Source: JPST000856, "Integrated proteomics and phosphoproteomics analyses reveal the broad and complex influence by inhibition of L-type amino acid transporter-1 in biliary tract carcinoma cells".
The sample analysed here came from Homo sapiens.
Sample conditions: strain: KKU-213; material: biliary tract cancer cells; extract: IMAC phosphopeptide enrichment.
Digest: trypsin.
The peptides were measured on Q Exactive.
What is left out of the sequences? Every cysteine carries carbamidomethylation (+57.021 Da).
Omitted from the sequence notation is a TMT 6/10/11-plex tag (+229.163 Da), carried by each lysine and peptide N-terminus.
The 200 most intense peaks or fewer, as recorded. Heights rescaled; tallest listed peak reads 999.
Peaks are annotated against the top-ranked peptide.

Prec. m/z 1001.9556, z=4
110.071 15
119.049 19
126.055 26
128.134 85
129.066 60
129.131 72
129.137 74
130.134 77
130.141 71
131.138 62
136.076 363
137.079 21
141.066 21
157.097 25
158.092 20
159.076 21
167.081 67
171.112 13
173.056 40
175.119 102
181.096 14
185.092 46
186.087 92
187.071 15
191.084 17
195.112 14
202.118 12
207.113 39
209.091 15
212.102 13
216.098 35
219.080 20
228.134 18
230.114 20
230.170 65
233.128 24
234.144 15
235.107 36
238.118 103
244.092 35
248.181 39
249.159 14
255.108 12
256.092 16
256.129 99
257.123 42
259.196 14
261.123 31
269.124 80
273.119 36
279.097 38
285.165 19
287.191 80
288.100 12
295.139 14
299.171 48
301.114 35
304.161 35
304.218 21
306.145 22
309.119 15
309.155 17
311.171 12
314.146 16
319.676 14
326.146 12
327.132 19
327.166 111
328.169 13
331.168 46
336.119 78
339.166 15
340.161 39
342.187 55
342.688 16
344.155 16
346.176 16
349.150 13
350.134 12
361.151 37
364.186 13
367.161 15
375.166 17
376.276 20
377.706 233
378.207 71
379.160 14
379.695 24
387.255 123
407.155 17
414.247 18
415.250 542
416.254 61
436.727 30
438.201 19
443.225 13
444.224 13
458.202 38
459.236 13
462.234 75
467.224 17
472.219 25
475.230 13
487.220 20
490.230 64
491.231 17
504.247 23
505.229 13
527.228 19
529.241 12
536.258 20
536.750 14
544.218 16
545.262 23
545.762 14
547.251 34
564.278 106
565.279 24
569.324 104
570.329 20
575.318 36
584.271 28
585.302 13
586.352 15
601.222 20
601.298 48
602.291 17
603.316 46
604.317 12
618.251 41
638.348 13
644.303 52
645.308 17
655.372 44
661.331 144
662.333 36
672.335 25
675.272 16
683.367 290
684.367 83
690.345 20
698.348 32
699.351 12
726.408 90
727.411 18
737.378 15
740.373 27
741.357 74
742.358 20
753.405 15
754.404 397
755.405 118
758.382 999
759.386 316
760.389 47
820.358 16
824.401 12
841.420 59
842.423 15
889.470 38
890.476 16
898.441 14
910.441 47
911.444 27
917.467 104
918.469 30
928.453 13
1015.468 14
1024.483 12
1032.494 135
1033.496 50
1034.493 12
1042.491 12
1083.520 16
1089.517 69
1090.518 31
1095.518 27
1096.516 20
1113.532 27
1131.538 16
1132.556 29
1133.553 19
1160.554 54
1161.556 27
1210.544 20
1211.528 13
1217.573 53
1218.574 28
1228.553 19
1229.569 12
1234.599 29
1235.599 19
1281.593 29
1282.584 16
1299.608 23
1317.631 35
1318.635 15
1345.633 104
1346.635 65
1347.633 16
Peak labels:
- 175.119: y1 +R
- 304.161: y2 +E
- 467.224: y3 +Y
- 564.278: y4 +P
- 661.331: y5 +P
- 331.168: y5^2
- 758.382: y6 +P
- 379.695: y6^2
- 287.191: b1 +G
- 415.250: b2 +Q
- 569.324: b4 +PG
- 683.367: b5 +N
- 754.404: b6 +A
- 917.467: b7 +Y
- 1032.494: b8 +D
- 1089.517: b9 +G
- 1160.554: b10 +A
- 1217.573: b11 +G
- 1345.633: b12 +Q
- 158.092: y1-NH3
- 547.251: y4-NH3
- 644.303: y5-NH3
- 740.373: y6-H2O
- 741.357: y6-NH3
- 841.420: y7-H3PO4
- 928.453: y8-H3PO4
- 1042.491: y9-H3PO4
- 1113.532: y10-H3PO4
- 737.378: b6-NH3
- 1015.468: b8-NH3
- 259.196: a1
- 387.255: a2
- 655.372: a5
- 726.408: a6
- 889.470: a7
- 1132.556: a10
- 1317.631: a12
- 129.066: GA internal
- 141.066: SA-H2O internal
- 157.097: PS-CO internal
- 159.076: SA internal
- 167.081: PS-H2O internal
- 171.112: AV internal
- 173.056: DG internal
- 185.092: PS internal
- 186.087: NA internal
- 191.084: SM-CO internal
- 195.112: PP internal
- 207.113: AY-CO internal
- 212.102: SAA-H2O internal
- 216.098: SQ internal
- 219.080: SM internal
- 228.134: GAV internal
- 230.114: SAA internal
- 233.128: PY-CO internal
- 235.107: AY internal
- 238.118: PSA-H2O internal
- 244.092: DGA internal
- 255.108: SQG-H2O internal
- 256.129: PSA internal
- 257.123: AGQ internal
- 261.123: PY internal
- 269.124: PGN internal
- 273.119: SQG internal
- 279.097: YD internal
- 299.171: GAVA internal
- 301.114: DGAG internal
- 306.145: AAY internal
- 314.146: GAGQ internal
- 327.166: PSAA internal
- 336.119: YDG internal
- 340.161: PGNA internal
- 344.155: SQGA internal
- 346.176: YLS-H2O internal
- 349.150: NAY internal
- 350.134: AYD internal
- 364.186: YLS internal
- 407.155: AYDG internal
- 487.220: PPYE internal
- 490.230: PSAAY internal
- 584.271: PPPYE internal
- 603.316: PSAAYL internal
- 618.251: PGNAYD internal
- 136.076: Imm-Y
- 230.170: tag ion
- 128.134: reporter
- 129.131: reporter
- 129.137: reporter
- 130.134: reporter
- 130.141: reporter
- 131.138: reporter
- 137.079: Imm-Y isotope
- 328.169: PSAA internal isotope
- 416.254: b2 isotope
- 491.231: PSAAY internal isotope
- 565.279: y4 isotope
- 570.329: b4 isotope
- 604.317: PSAAYL internal isotope
- 645.308: y5-NH3 isotope
- 662.333: y5 isotope
- 684.367: b5 isotope
- 727.411: a6 isotope
- 742.358: y6-NH3 isotope
- 755.405: b6 isotope
- 759.386: y6 isotope
- 760.389: y6 2nd isotope
- 842.423: y7-H3PO4 isotope
- 890.476: a7 isotope
- 918.469: b7 isotope
- 1033.496: b8 isotope
- 1034.493: b8 2nd isotope
- 1090.518: b9 isotope
- 1133.553: a10 isotope
- 1161.556: b10 isotope
- 1218.574: b11 isotope
- 1318.635: a12 isotope
- 1346.635: b12 isotope
- 1347.633: b12 2nd isotope
Best candidate: GQPGNAYDGAGQPSAAYLSMSQGAVANANST[Phospho]PPPYER via the M+1 peak 60%; else GQPGNAYDGAGQPSAAYLS[Phospho]MSQGAVANANSTPPPYER via the M+1 peak 10%; else GQPGNAYDGAGQPSAAYLSMS[Phospho]QGAVANANSTPPPYER via the M+1 peak 10%; else GQPGNAYDGAGQPSAAY[Phospho]LSMSQGAVANANSTPPPYER via the M+1 peak 5%
The fragments leave the site open.
Measured neutral mass: 4003.793 Da (M+1 peak)